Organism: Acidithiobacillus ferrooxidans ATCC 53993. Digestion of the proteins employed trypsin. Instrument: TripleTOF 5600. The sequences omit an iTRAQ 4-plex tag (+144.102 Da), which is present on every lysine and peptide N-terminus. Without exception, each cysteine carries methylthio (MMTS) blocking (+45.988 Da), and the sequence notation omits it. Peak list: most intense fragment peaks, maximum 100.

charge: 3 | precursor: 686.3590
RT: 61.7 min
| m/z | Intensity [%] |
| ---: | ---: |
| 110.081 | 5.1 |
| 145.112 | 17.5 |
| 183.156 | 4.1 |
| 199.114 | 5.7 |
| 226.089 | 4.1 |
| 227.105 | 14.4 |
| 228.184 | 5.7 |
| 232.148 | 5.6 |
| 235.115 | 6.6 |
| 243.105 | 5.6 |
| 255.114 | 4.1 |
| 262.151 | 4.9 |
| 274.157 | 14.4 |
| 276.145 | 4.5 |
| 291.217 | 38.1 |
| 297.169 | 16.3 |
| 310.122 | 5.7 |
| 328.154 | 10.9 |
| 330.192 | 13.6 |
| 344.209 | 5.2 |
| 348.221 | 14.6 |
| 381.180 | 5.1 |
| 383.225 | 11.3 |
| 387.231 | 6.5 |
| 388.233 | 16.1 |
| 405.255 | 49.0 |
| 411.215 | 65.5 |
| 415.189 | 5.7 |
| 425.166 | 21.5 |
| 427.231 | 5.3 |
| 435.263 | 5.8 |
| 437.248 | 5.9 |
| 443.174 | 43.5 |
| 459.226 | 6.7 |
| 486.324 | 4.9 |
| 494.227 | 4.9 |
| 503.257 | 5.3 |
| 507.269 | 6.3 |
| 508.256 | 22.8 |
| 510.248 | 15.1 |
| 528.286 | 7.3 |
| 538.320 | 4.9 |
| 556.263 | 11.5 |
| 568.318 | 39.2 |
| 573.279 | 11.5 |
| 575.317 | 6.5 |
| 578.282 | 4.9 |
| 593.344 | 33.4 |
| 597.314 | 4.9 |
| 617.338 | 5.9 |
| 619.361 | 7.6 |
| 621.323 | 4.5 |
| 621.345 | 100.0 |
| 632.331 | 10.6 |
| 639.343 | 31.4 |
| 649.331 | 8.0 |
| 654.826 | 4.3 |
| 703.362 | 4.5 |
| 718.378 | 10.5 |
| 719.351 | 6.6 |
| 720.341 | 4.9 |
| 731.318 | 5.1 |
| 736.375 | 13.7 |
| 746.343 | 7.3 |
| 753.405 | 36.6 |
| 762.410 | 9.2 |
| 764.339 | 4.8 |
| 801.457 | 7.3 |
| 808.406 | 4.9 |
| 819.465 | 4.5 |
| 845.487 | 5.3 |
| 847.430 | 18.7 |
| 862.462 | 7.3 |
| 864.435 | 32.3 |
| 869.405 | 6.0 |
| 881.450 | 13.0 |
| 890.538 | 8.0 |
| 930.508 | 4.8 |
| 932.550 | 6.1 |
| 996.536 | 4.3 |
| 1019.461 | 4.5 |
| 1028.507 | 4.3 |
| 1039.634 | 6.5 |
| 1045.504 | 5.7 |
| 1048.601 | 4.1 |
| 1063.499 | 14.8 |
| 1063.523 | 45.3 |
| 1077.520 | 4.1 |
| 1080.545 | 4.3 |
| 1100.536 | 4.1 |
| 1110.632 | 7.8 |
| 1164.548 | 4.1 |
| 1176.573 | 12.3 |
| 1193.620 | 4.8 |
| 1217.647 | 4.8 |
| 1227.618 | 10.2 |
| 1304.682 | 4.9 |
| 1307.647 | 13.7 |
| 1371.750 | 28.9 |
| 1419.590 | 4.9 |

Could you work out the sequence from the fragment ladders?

The precursor appears at m/z 686.3590 with charge 3+; its neutral mass is 2056.055 Da.

y series, reading in from the C-terminus, initial value water plus a proton (19.018):
y1 291.217: +272.199 = K(+144.10)
y2 405.255: +114.038 = N
y3 568.318: +163.063 = Y
y5 753.405: +185.087 = a gap, perhaps A + N, or G + Q
y6 881.450: +128.045 = Q
Whole peptide (MH+) minus the last y ion: 1175.61 = an unresolved gap

b ions in order from the N-terminus, measured from a proton (1.007):
b1 274.157: +273.150 = E with the terminal +144.10
b2 411.215: +137.058 = H
b3 508.256: +97.041 = P
b4 621.345: +113.089 = L/I
b6 847.430: +226.085 = a gap, perhaps E + P
b8 1063.523: +216.093 = a gap, perhaps D + T, or E + S
b10 1304.682: +241.159 = a gap, perhaps L/I + Q

Joining the ladders at b 1063.523 and y 881.450: 113.10 = L/I

These steps get as far as EHPL[226.085][216.093]LQ[185.087]YNK, leaving the gaps open. Each L may be isoleucine.

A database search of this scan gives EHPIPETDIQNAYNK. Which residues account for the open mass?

PE accounts for the 226.085 gap (calc. 226.095).
TD accounts for the 216.093 gap (calc. 216.075).
NA accounts for the 185.087 gap (calc. 185.080).
Total: 2056.047 Da calculated, 2056.055 Da from the precursor.

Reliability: 0.99
Matched peaks: 274.157 = b1, 291.217 = y1, 388.233 = y2-NH3, 405.255 = y2, 411.215 = b2, 427.231 = internal IQNA, 443.174 = internal PETD, 508.256 = b3, 556.263 = internal PETDI, 568.318 = y3, 621.345 = b4, 736.375 = y5-NH3, 753.405 = y5, 847.430 = b6, 864.435 = y6-NH3, 881.450 = y6, 1045.504 = b8-H2O, 1063.523 = b8, 1304.682 = b10